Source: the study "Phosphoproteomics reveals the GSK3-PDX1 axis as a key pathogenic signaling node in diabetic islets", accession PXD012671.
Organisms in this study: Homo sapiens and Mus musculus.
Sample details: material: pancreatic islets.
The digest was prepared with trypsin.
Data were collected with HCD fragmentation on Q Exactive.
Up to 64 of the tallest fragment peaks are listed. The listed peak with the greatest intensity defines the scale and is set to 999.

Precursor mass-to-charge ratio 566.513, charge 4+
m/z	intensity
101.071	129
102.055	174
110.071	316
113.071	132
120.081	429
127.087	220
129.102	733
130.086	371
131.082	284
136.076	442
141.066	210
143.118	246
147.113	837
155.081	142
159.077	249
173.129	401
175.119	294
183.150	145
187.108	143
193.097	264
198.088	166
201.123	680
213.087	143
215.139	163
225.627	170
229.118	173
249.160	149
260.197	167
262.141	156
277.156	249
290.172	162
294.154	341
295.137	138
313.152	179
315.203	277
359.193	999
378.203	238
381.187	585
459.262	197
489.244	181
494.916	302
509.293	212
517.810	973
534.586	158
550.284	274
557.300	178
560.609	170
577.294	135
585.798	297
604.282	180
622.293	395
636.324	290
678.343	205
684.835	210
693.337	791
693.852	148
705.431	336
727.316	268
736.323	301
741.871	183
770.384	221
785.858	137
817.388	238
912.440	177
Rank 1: (cam)-VHSPSGAVEEC(cam)HVSELEPDK
Reliability: very low
Alternatives: none in contention
Precursor neutral mass: 2262.023 Da
Interpreted peaks:
y3: 359.19
y1: 147.11
b7: 693.34
a1: 129.10
b3: 381.19
b6: 622.29
y1-NH3: 130.09
b2: 294.15
imm. H: 110.07
y12²⁺: 736.32
y12-H2O²⁺: 727.32
y7: 817.39
b6-H2O: 604.28
internal PSGA: 313.15
imm. E: 102.06
y2: 262.14
y13²⁺: 785.86